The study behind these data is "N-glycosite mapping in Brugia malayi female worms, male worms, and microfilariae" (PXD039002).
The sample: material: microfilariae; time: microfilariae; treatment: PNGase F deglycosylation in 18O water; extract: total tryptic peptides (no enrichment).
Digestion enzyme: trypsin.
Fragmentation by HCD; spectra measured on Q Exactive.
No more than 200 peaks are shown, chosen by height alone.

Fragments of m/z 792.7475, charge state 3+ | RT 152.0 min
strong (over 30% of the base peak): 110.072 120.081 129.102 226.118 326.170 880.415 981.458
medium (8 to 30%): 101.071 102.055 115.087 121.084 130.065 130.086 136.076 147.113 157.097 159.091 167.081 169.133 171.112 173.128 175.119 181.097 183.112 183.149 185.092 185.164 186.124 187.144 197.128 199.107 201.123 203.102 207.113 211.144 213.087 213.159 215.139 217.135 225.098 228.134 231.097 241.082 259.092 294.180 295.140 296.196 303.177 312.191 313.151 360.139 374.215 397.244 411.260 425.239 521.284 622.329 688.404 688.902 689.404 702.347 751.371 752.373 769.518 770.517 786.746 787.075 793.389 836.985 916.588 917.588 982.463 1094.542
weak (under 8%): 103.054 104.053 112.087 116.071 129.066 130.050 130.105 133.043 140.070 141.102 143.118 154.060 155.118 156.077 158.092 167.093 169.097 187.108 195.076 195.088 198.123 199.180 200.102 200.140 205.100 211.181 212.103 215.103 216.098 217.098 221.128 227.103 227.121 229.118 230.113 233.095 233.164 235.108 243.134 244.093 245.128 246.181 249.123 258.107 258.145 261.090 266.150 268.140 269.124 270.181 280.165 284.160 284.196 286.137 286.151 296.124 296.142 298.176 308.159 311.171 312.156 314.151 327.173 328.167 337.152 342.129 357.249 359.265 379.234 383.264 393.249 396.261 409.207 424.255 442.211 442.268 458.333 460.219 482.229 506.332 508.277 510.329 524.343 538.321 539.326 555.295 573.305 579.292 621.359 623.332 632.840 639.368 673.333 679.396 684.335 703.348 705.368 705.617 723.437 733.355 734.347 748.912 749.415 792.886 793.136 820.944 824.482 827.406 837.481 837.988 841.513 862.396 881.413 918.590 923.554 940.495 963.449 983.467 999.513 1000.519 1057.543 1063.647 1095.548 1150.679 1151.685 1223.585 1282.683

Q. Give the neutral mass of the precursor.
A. Mass (neutral) 2375.221 Da, computed as (m/z − 1.00728) × 3.

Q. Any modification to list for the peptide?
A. No modification to report.

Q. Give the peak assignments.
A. 101.071 = immonium Q, 102.055 = immonium E, 112.087 = immonium R-NH3, 120.081 = immonium F, 121.084 = immonium F 13C, 158.092 = y1-NH3, 169.097 = b2-NH3, 175.119 = y1, 186.124 = b2, 266.150 = b3-NH3, 286.151 = y2-NH3, 303.177 = y2, 326.170 = int PLD, 327.173 = int PLD 13C, 342.129 = int TEE-H2O, 360.139 = int TEE, 374.215 = y3, 379.234 = b4-NH3, 396.261 = b4, 425.239 = int PLDV, 482.229 = y8-H2O^2, 521.284 = y4, 538.321 = int PLDVI, 539.326 = int PLDVI 13C, 622.329 = y5, 623.332 = y5 13C, 632.840 = b12-H2O^2, 639.368 = int PLDVIT, 723.437 = b7, 733.355 = y6-H2O, 734.347 = y6-NH3, 748.912 = b14^2, 749.415 = b14^2 13C, 751.371 = y6, 752.373 = y6 13C, 786.746 = parent-H2O^3, 787.075 = parent-H2O^3 13C, 824.482 = b8, 827.406 = y14^2, 862.396 = y7-H2O, 880.415 = y7, 881.413 = y7 13C, 923.554 = b9, 963.449 = y8-H2O, 981.458 = y8, 982.463 = y8 13C, 983.467 = y8 13C2, 1094.542 = y9, 1095.548 = y9 13C, 1223.585 = y10, 1282.683 = b12

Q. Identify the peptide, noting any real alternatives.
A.
  GKPLDVITVTEELTEETFAQR (confident, 99%)